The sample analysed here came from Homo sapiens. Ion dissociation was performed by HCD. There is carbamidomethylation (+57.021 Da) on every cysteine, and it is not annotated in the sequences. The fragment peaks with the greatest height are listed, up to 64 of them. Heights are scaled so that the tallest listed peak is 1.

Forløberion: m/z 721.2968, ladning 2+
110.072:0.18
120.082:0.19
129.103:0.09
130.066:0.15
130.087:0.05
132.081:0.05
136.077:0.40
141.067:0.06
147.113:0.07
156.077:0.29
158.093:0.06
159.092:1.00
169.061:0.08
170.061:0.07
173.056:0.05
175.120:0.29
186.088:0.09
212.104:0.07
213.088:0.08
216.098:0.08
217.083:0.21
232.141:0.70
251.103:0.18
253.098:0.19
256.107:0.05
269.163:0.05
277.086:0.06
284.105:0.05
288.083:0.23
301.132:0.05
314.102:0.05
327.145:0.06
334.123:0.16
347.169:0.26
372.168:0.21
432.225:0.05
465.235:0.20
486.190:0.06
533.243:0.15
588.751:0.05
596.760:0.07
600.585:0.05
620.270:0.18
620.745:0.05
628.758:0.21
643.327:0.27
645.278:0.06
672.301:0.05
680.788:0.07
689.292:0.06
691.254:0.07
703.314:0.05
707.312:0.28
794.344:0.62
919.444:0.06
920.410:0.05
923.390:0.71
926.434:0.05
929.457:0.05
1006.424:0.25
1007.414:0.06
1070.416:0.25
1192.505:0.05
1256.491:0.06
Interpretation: ANWM(ox)ESSSWDGR (0.99)
Molecular formula: C60H84N18O22S
Precursor mass error: +4.3 ppm
Explained intensity: 61%
Backbone bonds with an ion: 10 of 11
Protein: Hydroxymethylglutaryl-CoA synthase, mitochondrial (HMGCS2, P54868)
Residues: 177-188
Precursor neutral mass: 1440.579 Da
Order not shown by the fragments: A1-N2
Interpreted peaks: 175.120: y1; 232.141: y2; 347.169: y3; 533.243: y4; 620.270: y5; 707.312: y6; 794.344: y7; 923.390: y8; 1070.416: y9; 1256.491: y10; 628.758: y10++; 186.088: b2; 372.168: b3; 689.292: y6-H2O; 1006.424: y9-CH4SO; 1192.505: y10-CH4SO; 596.760: y10-CH4SO++; 169.061: b2-NH3; 158.093: a2; 173.056: int DG; 217.083: int ES; 277.086: int M(ox)E; 301.132: int NW; 334.123: int WM(ox); 159.092: W immonium